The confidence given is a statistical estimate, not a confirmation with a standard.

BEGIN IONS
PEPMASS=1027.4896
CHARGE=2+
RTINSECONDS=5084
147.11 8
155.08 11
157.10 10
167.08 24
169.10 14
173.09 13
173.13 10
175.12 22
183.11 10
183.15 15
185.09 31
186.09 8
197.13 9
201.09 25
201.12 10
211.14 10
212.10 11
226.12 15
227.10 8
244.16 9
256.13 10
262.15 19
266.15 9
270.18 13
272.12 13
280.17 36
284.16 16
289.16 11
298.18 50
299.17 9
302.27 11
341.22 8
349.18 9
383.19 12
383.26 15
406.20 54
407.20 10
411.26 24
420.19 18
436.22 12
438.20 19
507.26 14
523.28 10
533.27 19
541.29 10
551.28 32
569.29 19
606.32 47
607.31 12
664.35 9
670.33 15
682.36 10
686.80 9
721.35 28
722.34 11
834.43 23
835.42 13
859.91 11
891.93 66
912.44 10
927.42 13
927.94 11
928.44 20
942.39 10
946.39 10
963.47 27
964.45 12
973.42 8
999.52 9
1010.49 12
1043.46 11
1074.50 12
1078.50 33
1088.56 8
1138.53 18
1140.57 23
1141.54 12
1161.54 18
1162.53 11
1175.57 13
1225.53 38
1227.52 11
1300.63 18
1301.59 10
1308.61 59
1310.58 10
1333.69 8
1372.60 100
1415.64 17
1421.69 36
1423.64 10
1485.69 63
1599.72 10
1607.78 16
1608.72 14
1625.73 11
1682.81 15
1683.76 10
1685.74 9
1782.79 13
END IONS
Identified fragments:
175.12: y1
262.15: y2
349.18: y3
406.20: y4
606.32: y6
721.35: y7
834.43: y8
963.47: y9
1078.50: y10
1225.53: y11
1372.60: y12
686.80: y12^2
1485.69: y13
891.93: y16^2
201.09: b2
272.12: b3
569.29: b6
1161.54: y11-CH4SO
1308.61: y12-CH4SO
1421.69: y13-CH4SO
438.20: b5-H2O
551.28: b6-H2O
173.09: a2
256.13: int(APS)
280.17: int(PSI-H2O)
298.18: int(PSI)
411.26: int(PSII)
ID: EAAPSIIFM[+15.9949]DEIDSIGSSR
Probability correct: 0.99
Theoretical neutral mass: 2052.9674 Da; Intensity explained: 50%; From protein: AAA+ ATPase domain-containing protein (Esi_0031_0072, D8LKV9); Position in protein: 232-250; Organism: Ectocarpus siliculosus; Order not fixed by the main ion series: E1-A2, P4-I6, S14-I15

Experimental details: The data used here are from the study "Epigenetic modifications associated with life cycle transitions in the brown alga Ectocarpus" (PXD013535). organism=Ectocarpus siliculosus. Proteolysis: trypsin. Instrument used: Q Exactive HF-X. Fragmentation used: HCD.